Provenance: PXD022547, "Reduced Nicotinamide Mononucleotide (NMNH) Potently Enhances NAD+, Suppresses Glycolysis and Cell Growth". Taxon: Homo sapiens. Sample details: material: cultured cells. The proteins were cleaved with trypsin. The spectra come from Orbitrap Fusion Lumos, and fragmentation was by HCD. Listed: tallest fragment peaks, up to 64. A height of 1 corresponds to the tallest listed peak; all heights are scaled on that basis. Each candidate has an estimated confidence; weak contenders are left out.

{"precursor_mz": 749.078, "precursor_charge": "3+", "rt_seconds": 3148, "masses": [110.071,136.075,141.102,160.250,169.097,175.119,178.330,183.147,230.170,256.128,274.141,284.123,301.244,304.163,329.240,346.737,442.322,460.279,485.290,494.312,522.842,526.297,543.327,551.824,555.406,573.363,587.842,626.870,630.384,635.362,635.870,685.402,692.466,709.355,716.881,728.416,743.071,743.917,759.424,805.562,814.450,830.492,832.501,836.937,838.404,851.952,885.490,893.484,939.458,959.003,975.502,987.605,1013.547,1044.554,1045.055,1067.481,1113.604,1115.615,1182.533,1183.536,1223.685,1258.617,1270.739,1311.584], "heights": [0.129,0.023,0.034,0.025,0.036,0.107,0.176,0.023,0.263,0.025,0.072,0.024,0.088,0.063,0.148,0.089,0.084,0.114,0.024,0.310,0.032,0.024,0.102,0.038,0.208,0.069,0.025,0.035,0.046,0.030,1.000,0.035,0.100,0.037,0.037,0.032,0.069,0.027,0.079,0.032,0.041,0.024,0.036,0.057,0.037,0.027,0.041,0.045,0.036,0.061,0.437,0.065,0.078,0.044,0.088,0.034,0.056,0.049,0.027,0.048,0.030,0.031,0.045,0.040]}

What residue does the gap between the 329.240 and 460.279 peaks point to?
The residue matching the gap of 131.039 is methionine (M), residue mass 131.040.

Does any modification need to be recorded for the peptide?
Yes, namely a TMT 6/10/11-plex tag on the N-terminus, deamidation on N7 and a TMT 6/10/11-plex tag on K12.

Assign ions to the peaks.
{"175.119": "y1 +R", "543.327": "y5", "987.605": "y7 +SK(+229.16)", "494.312": "y7²⁺", "551.824": "y8²⁺ +D", "1270.739": "y10 +PA", "635.870": "y10²⁺", "743.917": "y12²⁺ +TN(+0.98)", "836.937": "y14²⁺ +GE", "893.484": "y15²⁺ +L", "959.003": "y16²⁺ +M", "329.240": "b1 +(+229.16)-V", "460.279": "b2 +M", "573.363": "b3 +L", "630.384": "b4 +G", "759.424": "b5 +E", "975.502": "b7 +TN(+0.98)", "1258.617": "b10 +PAD", "851.952": "b12²⁺ +SK(+229.16)", "526.297": "y5-NH3", "626.870": "y10-H2O²⁺", "301.244": "a1", "743.071": "parent-H2O³⁺", "141.102": "internal PA-CO", "169.097": "internal PA", "256.128": "internal PGT", "284.123": "internal N(+0.98)PA", "728.416": "internal PADSK(+229.16)", "230.170": "intact tag"}

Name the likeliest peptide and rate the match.
(+229.16)-VMLGETN(+0.98)PADSK(+229.16)PGTIR
Estimated probability: 99%

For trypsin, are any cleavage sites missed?
Zero.